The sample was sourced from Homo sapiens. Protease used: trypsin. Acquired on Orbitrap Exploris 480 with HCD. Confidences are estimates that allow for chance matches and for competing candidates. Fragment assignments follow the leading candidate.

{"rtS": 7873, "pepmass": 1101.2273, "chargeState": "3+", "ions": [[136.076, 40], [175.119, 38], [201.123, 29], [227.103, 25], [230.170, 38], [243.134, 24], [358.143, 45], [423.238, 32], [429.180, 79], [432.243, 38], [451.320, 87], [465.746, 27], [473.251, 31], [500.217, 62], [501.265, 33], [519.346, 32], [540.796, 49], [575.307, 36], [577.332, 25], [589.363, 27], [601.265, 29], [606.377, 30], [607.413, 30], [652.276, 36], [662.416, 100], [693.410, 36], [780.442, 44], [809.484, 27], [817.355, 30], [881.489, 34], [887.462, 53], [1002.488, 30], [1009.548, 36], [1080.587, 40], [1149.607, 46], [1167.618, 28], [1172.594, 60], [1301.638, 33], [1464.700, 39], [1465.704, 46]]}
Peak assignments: y1 +R at 175.12; y5 at 577.33; y7 +FY at 887.46; y8 +D at 1002.49; y10 +GI at 1172.59; y11 +E at 1301.64; y12 +Y at 1464.70; b2 +(tmtpro)-TL at 519.35; b3 +S at 606.38; b4 +S at 693.41; b5 +S at 780.44; b6 +T at 881.49; b7 +Q at 1009.55; b8 +A at 1080.59; b9 +S at 1167.62; b9-H2O at 1149.61; int(LS) at 201.12; int(IE) at 243.13; Imm-Y at 136.08; y12 isotope at 1465.70
Possible identities:
#1 (tmtpro)-TLSSSTQASIEIDSLYEGIDFYTSITR [confident]
PTMs: a TMTpro tag on the N-terminus
Monoisotopic mass: 3300.6574 Da
Error: +0.8 ppm
Neutral mass: 3300.660 Da
Order not shown by the fragments: T1-L2, I10-L15, G18-I19, F21-Y22, T23-T26